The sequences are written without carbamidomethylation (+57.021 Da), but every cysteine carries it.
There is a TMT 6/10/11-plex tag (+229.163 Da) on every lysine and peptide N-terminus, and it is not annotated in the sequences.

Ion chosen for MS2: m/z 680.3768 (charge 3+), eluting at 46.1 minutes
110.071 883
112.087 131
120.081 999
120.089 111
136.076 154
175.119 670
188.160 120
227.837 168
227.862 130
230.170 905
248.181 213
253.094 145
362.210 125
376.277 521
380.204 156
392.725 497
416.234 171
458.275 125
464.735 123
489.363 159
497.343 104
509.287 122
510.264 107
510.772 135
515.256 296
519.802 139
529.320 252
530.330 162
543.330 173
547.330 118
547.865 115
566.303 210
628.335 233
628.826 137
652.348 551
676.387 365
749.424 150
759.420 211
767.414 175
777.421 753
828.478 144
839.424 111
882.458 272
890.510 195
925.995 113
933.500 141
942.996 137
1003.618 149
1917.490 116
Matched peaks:
  175.119 y1
  515.256 y4
  392.725 y6 2+
  416.234 b2
  529.320 b3
  676.387 b4
  777.421 b5
  890.510 b6
  1003.618 b7
  767.414 y6-NH3
  566.303 y9-H2O 2+
  759.420 b5-H2O
  253.094 internal HD
  110.071 imm. H
  112.087 imm. R-NH3
  120.081 imm. F
  230.170 intact tag
Proposed peptide: DALFTILHDLRPQDR 0.99
Formula: C88[13C]4H148N25[15N]O26 | Error: -3.8 ppm | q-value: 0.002 | Protein: Inter-alpha-trypsin inhibitor heavy chain H5 (ITIH5, Q86UX2) | Location: 316-330 | Species: Homo sapiens

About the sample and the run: The material is from Homo sapiens. Experimental condition: material: vitreous humor. The protease used was trypsin. Instrument and fragmentation method: Orbitrap Exploris 480, HCD.